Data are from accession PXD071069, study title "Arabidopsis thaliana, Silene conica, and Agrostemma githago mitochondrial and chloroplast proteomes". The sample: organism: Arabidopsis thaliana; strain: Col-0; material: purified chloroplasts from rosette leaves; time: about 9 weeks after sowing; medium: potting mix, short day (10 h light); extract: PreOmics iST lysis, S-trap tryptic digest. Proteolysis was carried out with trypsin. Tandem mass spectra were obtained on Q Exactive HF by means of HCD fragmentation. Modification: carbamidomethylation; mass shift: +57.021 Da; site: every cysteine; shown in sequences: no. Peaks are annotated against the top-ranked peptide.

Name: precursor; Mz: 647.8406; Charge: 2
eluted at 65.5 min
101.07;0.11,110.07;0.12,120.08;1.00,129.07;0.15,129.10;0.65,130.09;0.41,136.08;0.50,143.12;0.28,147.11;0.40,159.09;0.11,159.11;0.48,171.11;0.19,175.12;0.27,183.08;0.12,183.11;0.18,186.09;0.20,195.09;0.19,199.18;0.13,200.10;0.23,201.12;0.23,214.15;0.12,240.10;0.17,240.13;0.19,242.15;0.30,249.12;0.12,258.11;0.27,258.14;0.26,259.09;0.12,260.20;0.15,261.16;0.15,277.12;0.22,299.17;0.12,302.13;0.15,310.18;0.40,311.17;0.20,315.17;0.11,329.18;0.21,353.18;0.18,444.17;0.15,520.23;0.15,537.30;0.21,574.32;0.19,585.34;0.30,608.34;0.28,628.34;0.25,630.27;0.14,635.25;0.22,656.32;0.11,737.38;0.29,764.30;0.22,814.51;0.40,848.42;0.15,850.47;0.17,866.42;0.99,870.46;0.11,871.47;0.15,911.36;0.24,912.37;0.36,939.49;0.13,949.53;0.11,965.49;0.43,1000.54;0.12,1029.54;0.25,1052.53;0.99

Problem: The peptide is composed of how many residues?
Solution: The peptide has 11 residues.

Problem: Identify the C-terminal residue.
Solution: Lysine, written K.

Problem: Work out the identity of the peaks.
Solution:
y(1) +K	147.11
y(5)	574.32
y(6) +Y	737.38
y(7) +L	850.47
y(8) +D	965.49
y(9) +S	1052.53
y(1)-18	129.10
y(1)-17	130.09
y(2)-17	201.12
y(3)-18	329.18
imm(Q)	101.07
imm(Y)	136.08

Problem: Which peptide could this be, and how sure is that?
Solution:
1. KNSDLYVQEAK, very likely
Probably co-isolated: AGISVEEANIYK/2 at m/z 647.34, with b(2) 129.07, b(3) 242.15, y(2) 310.18, y(4) 537.30, y(5) 608.34, y(7) 866.42